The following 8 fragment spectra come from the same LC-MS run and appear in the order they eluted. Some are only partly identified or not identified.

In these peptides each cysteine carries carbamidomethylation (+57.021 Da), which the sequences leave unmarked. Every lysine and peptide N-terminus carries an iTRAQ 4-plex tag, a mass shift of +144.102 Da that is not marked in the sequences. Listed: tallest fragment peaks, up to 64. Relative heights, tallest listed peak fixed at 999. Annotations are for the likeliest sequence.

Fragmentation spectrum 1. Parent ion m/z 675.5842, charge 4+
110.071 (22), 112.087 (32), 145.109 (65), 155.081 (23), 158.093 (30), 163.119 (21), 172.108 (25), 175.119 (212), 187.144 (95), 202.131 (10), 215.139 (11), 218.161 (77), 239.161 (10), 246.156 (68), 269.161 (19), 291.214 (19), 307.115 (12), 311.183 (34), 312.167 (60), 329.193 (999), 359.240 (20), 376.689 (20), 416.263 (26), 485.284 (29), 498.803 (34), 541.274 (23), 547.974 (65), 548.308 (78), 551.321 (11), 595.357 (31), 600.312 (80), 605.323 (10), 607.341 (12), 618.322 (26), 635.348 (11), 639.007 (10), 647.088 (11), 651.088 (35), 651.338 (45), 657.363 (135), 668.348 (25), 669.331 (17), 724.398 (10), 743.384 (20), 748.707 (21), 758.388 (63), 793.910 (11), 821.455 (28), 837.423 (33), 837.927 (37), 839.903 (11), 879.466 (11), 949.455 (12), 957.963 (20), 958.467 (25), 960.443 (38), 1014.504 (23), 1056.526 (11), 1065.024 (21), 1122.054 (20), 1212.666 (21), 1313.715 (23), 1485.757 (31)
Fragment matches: 175.12: y1 +R, 329.19: y3 +PG, 541.27: y5 +PD, 485.28: y11(3+), 821.46: y13(2+) +TS, 547.97: y13(3+), 605.32: y15(3+) +GD, 639.01: y16(3+) +T, 246.16: b1 +T, 359.24: b2 +L, 416.26: b3 +G, 618.32: b5 +SD, 158.09: y1-NH3, 311.18: y3-H2O, 312.17: y3-NH3, 1122.05: y20-H3PO4(2+), 600.31: b5-H2O, 960.44: b9-H3PO4, 839.90: b14-H3PO4(2+), 218.16: a1, 651.09: precursor-H3PO4(4+), 155.08: int(PG), 112.09: imm. R-NH3, 145.11: whole tag, 548.31: y13(3+) M+1, 651.34: precursor-H3PO4(4+) M+1
Best hit: TLGSDS[+79.9663]TGDTSEKELLRPDPGR [tentative, 55%] or TLGSDST[+79.9663]GDTSEKELLRPDPGR [doubtful, 25%] or TLGS[+79.9663]DSTGDTSEKELLRPDPGR [doubtful, 15%]
Same sequence; the site is what is uncertain.
Source protein: Splicing regulator ARVCF (Arvcf, P98203)

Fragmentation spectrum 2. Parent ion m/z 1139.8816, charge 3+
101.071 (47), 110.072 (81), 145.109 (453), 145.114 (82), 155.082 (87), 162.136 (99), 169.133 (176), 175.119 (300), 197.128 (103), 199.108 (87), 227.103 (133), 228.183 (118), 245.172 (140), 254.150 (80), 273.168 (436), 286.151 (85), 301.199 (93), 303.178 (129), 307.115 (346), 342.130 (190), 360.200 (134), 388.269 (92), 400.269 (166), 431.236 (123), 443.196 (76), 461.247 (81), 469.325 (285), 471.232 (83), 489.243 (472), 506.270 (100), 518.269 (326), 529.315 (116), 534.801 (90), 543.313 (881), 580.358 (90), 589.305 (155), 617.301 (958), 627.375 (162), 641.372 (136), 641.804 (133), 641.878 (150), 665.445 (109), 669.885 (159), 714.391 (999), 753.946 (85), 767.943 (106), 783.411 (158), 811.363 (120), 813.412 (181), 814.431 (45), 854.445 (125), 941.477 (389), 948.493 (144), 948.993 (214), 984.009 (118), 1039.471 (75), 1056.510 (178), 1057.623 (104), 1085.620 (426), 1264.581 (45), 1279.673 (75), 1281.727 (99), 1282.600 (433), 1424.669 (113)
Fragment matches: 175.12: y1 +R, 303.18: y2 +Q, 431.24: y3 +Q, 518.27: y4 +S, 714.39: y6 +PV, 273.17: b1 +Q, 360.20: b2 +S, 489.24: b3 +E, 617.30: b4 +Q, 1085.62: b7 +PVK, 543.31: b7(2+), 641.37: b9(2+) +PV, 669.89: b10(2+) +G, 767.94: b12(2+) +PV, 948.49: b15(2+) +MDD, 984.01: b16(2+) +A, 286.15: y2-NH3, 783.41: y7-H3PO4, 854.45: y8-H3PO4, 941.48: y9-H3PO4, 1056.51: y10-H3PO4, 1282.60: y12-H3PO4, 641.80: y12-H3PO4(2+), 1424.67: y14-H3PO4, 471.23: b3-H2O, 534.80: b7-NH3(2+), 245.17: a1, 461.25: a3, 589.31: a4, 1057.62: a7, 155.08: int(GP), 169.13: int(PV-CO), 197.13: int(PV), 199.11: int(PE-CO), 227.10: int(PE), 254.15: int(PVG), 342.13: int(PED), 443.20: int(PVMD), 469.33: int(PVK), 665.45: int(PVKPV), 101.07: imm. Q, 145.11: whole tag, 641.88: b9(2+) M+1, 948.99: b15(2+) M+1
Best hit: QSEQPVKPVGPVMDDAAPEDSAS[+79.9663]PVSQQR [confident, 99%]
Formula: C135[13C]6H230N39[15N]2O53PS
Monoisotopic mass: 3416.6163 Da
Residues the ladder does not order: P5-K7, P8-V9, P11-V12, M13-D15, A17-S23, P24-V25

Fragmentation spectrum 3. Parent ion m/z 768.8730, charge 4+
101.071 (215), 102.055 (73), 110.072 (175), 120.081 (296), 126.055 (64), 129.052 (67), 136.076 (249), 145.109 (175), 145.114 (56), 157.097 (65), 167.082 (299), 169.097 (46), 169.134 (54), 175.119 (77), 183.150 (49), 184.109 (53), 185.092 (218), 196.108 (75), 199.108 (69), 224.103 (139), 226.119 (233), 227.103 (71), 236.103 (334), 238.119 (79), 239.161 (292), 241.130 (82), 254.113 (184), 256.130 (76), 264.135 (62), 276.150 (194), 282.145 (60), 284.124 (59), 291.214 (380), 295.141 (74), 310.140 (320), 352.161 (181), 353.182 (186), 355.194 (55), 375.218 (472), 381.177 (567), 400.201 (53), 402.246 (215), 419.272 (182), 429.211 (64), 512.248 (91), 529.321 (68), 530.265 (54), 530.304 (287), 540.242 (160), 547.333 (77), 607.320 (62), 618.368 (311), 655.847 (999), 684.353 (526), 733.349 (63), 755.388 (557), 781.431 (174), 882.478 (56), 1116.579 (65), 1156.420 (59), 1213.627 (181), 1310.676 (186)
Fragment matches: 291.21: y1 +K, 419.27: y2 +Q, 547.33: y3 +Q, 618.37: y4 +A, 781.43: y5 +Y, 882.48: y6 +T, 1116.58: y8 +SF, 1213.63: y9 +P, 607.32: y9(2+), 1310.68: y10 +P, 655.85: y10(2+), 276.15: b1 +M, 375.22: b2 +V, 684.35: b5 +PPD, 755.39: b6 +A, 402.25: y2-NH3, 529.32: y3-H2O, 530.30: y3-NH3, 157.10: int(SP-CO), 167.08: int(SP-H2O), 169.10: int(AP), 185.09: int(SP), 226.12: int(PQ), 264.14: int(PPS-H2O), 282.15: int(PPS), 284.12: int(PDA), 310.14: int(PPD), 381.18: int(PPDA), 429.21: int(PPSF), 101.07: imm. Q, 120.08: imm. F, 136.08: imm. Y, 145.11: whole tag
Best hit: MVPPDAPS[+79.9663]SVSTGSPQPPSFTYAQQK [doubtful, 30%] or MVPPDAPSSVSTGS[+79.9663]PQPPSFTYAQQK [doubtful, 30%] or MVPPDAPSS[+79.9663]VSTGSPQPPSFTYAQQK [doubtful, 25%] or MVPPDAPSSVS[+79.9663]TGSPQPPSFTYAQQK [doubtful, 10%]
Same sequence; the site is what is uncertain.
Source protein: Zyxin (Zyx, Q62523)

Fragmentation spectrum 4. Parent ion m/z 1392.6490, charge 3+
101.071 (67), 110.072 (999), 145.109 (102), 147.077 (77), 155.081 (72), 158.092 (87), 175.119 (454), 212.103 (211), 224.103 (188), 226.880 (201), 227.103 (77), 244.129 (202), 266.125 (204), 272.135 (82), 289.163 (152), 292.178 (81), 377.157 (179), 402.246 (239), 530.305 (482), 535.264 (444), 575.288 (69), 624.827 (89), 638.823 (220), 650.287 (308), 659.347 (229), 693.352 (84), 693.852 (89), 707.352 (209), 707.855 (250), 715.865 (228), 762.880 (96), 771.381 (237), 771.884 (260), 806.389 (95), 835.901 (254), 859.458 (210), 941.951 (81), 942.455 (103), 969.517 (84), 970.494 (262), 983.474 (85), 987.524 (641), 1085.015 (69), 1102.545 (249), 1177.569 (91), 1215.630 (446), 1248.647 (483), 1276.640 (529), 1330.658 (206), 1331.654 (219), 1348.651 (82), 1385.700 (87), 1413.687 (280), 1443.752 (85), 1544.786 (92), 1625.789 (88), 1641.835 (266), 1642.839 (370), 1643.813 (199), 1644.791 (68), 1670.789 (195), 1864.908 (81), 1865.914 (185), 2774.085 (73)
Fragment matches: 175.12: y1 +R, 289.16: y2 +N, 402.25: y3 +L, 530.31: y4 +Q, 659.35: y5 +E, 859.46: y7 +SI, 987.52: y8 +Q, 1102.55: y9 +D, 1215.63: y10 +I, 1330.66: y11 +D, 1443.75: y12 +L, 1544.79: y13 +T, 1641.84: y14 +P, 292.18: b1 +F, 535.26: b3 +QD, 650.29: b4 +D, 806.39: b5 +R, 1177.57: b9, 1276.64: b10 +V, 638.82: b10(2+), 1413.69: b11 +H, 707.35: b11(2+), 771.38: b12(2+) +Q, 1670.79: b13 +E, 835.90: b13(2+), 158.09: y1-NH3, 272.14: y2-NH3, 969.52: y8-H2O, 970.49: y8-NH3, 1248.65: a10, 1385.70: a11, 155.08: int(PG), 212.10: int(PN), 227.10: int(EP), 266.13: int(HQ), 101.07: imm. Q, 110.07: imm. H, 145.11: whole tag, 707.86: b11(2+) M+1, 771.88: b12(2+) M+1, 1331.65: y11 M+1, 1642.84: y14 M+1
Best hit: FQDDRVTNGVHQEPNTGSSPGS[+79.9663]PTLDIDQSIEQLNR [tentative, 45%] or FQDDRVTNGVHQEPNTGSS[+79.9663]PGSPTLDIDQSIEQLNR [doubtful, 30%] or FQDDRVTNGVHQEPNTGS[+79.9663]SPGSPTLDIDQSIEQLNR [doubtful, 15%] or FQDDRVTNGVHQEPNT[+79.9663]GSSPGSPTLDIDQSIEQLNR [doubtful, 10%]
Same sequence; the site is what is uncertain.
Source protein: Tensin-3 (Tns3, Q5SSZ5)

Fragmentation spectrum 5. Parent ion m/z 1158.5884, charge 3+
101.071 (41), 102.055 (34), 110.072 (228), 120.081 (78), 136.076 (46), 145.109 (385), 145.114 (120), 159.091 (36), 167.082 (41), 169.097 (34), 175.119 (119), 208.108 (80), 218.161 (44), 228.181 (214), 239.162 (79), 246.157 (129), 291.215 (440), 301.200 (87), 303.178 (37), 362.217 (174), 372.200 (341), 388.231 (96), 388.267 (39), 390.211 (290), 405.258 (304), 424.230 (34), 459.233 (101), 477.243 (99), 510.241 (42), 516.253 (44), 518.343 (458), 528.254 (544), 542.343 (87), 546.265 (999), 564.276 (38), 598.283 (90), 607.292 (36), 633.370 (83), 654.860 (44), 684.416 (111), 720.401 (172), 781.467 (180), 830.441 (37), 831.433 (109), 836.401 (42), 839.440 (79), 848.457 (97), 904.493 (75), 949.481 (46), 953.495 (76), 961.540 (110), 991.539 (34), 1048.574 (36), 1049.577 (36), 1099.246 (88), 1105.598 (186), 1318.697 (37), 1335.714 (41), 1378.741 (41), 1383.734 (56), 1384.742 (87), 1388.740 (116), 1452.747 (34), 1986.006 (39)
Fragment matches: 291.22: y1 +K, 405.26: y2 +N, 518.34: y3 +L, 633.37: y4 +D, 720.40: y5 +S, 848.46: y6 +Q, 961.54: y7 +L, 1048.57: y8 +S, 1105.60: y9 +G, 1452.75: y12 +SM[+15.9949]L, 1318.70: y23(2+), 246.16: b1 +T, 303.18: b2 +G, 390.21: b3 +S, 477.24: b4 +S, 388.23: y2-NH3, 831.43: y6-NH3, 372.20: b3-H2O, 459.23: b4-H2O, 546.27: b5-H3PO4, 218.16: a1, 362.22: a3, 598.28: int(PGSQLD), 684.42: int(PGGLSK), 101.07: imm. Q, 145.11: whole tag, 1049.58: y8 M+1
Best hit: TGSSS[+79.9663]PPGGLSKPGSQLDSM[+15.9949]LGSLQSDLNK [tentative, 45%] or TGSSSPPGGLSKPGS[+79.9663]QLDSM[+15.9949]LGSLQSDLNK [doubtful, 20%] or TGSSSPPGGLS[+79.9663]KPGSQLDSM[+15.9949]LGSLQSDLNK [doubtful, 20%]
Same sequence; the site is what is uncertain.
Source protein: Paxillin (Pxn, Q8VI36)

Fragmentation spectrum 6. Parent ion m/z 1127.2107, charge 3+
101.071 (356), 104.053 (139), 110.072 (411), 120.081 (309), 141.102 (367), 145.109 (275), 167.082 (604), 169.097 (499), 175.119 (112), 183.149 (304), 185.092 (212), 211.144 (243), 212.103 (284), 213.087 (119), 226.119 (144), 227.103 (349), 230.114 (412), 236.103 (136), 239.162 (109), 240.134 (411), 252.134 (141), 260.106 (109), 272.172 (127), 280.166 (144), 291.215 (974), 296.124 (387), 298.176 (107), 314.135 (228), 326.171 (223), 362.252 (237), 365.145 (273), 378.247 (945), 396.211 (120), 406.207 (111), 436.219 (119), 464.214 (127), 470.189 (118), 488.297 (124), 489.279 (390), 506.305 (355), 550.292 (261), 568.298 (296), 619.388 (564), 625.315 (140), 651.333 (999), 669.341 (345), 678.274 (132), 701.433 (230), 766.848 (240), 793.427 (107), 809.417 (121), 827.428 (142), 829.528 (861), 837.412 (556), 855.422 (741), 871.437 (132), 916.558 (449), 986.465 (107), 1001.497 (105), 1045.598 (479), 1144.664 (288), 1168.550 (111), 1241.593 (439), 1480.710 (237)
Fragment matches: 291.22: y1 +K, 378.25: y2 +S, 506.31: y3 +Q, 619.39: y4 +L, 829.53: y6 +PL, 916.56: y7 +S, 1045.60: y8 +E, 1144.66: y9 +V, 568.30: b4, 669.34: b5 +T, 855.42: b6 +W, 1168.55: b9 +PDT, 488.30: y3-H2O, 489.28: y3-NH3, 651.33: b5-H2O, 326.17: b5-H2O(2+), 837.41: b6-H2O, 827.43: a6, 167.08: int(SP-H2O), 183.15: int(PL-CO), 185.09: int(SP), 211.14: int(PL), 212.10: int(TQ-H2O), 213.09: int(PD), 227.10: int(PE), 230.11: int(TQ), 260.11: int(MQ), 280.17: int(SPL-H2O), 296.12: int(PDT-H2O), 298.18: int(SPL), 314.14: int(PDT), 101.07: imm. Q, 104.05: imm. M, 110.07: imm. H, 145.11: whole tag
Best hit: GHTQTWPDTSS[+79.9663]PEVMQTQVESPLLQSK [leaning, 65%] or GHTQTWPDTS[+79.9663]SPEVMQTQVESPLLQSK [doubtful, 15%] or GHTQTWPDTSSPEVMQT[+79.9663]QVESPLLQSK [doubtful, 5%]
Same sequence; the site is what is uncertain.
Source protein: Serine/arginine repetitive matrix protein 2 (Srrm2, Q8BTI8)

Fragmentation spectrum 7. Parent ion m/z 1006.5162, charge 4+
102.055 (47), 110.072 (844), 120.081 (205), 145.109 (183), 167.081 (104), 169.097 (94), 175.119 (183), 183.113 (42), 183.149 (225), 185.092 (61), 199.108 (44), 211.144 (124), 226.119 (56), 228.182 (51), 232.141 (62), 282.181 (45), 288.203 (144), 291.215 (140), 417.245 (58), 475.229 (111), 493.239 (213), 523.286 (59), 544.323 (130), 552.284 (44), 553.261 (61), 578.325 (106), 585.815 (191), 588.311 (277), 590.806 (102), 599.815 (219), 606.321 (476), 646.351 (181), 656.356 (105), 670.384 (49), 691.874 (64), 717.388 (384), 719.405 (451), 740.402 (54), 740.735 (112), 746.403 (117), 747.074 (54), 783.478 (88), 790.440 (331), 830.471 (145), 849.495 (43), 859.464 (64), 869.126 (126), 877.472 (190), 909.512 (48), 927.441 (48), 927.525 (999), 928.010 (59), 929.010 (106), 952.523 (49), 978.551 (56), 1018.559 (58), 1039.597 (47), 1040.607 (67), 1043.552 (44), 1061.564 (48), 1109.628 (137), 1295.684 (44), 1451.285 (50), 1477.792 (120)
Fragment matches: 175.12: y1 +R, 288.20: y2 +L, 417.25: y3 +E, 646.35: y5 +TQ, 717.39: y6 +A, 830.47: y7 +I, 927.53: y8 +P, 1040.61: y9 +L, 232.14: b1 +S, 493.24: b4 +SSS, 606.32: b5 +L, 719.41: b6 +L, 790.44: b7 +A, 877.47: b8 +S, 1061.56: b10 +PS, 599.82: b11(2+) +H, 656.36: b12(2+) +I, 691.87: b13(2+) +A, 928.01: b16(2+) +AKE, 909.51: y8-H2O, 1109.63: y10-H3PO4, 475.23: b4-H2O, 588.31: b5-H2O, 859.46: b8-H2O, 1043.55: b10-H2O, 590.81: b11-H2O(2+), 578.33: a5, 167.08: int(SP-H2O), 183.15: int(LP-CO), 185.09: int(SP), 211.14: int(LP), 282.18: int(PIA), 544.32: int(AAKE), 102.06: imm. E, 110.07: imm. H, 145.11: whole tag
Best hit: SSSSLLASPSHIAAKEPT[+79.9663]PSIASDIS[+79.9663]LPIATQELR [doubtful, 35%] or SSSSLLASPSHIAAKEPTPSIAS[+79.9663]DIS[+79.9663]LPIATQELR [doubtful, 35%] or SSSSLLASPSHIAAKEPTPS[+79.9663]IASDIS[+79.9663]LPIATQELR [doubtful, 20%]
Same sequence; the site is what is uncertain.
Source protein: Extended synaptotagmin-2 (Esyt2, Q3TZZ7)

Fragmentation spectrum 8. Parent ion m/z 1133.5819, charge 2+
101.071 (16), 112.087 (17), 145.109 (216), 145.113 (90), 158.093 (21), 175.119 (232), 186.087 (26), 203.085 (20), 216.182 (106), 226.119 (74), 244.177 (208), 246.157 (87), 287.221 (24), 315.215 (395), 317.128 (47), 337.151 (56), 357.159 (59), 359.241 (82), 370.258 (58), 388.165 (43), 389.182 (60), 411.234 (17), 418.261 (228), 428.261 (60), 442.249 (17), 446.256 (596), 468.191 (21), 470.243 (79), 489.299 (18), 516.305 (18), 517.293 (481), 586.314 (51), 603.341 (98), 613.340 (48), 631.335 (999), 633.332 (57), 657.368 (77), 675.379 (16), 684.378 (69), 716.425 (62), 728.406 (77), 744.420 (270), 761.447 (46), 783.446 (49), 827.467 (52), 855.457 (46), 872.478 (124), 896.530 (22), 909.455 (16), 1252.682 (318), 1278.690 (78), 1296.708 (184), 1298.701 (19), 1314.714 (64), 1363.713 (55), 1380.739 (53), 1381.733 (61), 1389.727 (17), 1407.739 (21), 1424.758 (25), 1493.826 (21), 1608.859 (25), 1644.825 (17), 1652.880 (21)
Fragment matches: 175.12: y1 +R, 246.16: y2 +A, 359.24: y3 +I, 244.18: b1 +V, 315.22: b2 +A, 446.26: b3 +M, 517.29: b4 +A, 631.34: b5 +N, 744.42: b6 +I, 872.48: b7 +Q, 158.09: y1-NH3, 428.26: y4-H3PO4, 657.37: y7-H3PO4, 728.41: y8-H3PO4, 827.47: y9-H3PO4, 1296.71: y13-H3PO4, 1424.76: y14-H3PO4, 855.46: b7-NH3, 216.18: a1, 287.22: a2, 418.26: a3, 489.30: a4, 603.34: a5, 716.43: a6, 186.09: int(AN), 203.09: int(AM), 226.12: int(QP), 317.13: int(MAN), 357.16: int(PQM), 388.17: int(AMAN), 470.24: int(PQML), 101.07: imm. Q, 112.09: imm. R-NH3, 145.11: whole tag
Best hit: VAMANIQPQMLVAGATS[+79.9663]IAR [fairly confident, 95%]
Formula: C91[13C]3H165N27[15N]O30PS2
Monoisotopic mass: 2265.1496 Da
Source protein: Vinculin (Vcl, Q64727)
Residues the ladder does not order: P8-S17

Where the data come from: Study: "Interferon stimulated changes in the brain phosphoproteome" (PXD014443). Sample organism: Mus musculus. Recorded for this sample: material: primary astrocytes; extract: singly phosphorylated peptides; fraction: 2. Protease for the digest: trypsin. Measurements were performed with Q Exactive as the instrument.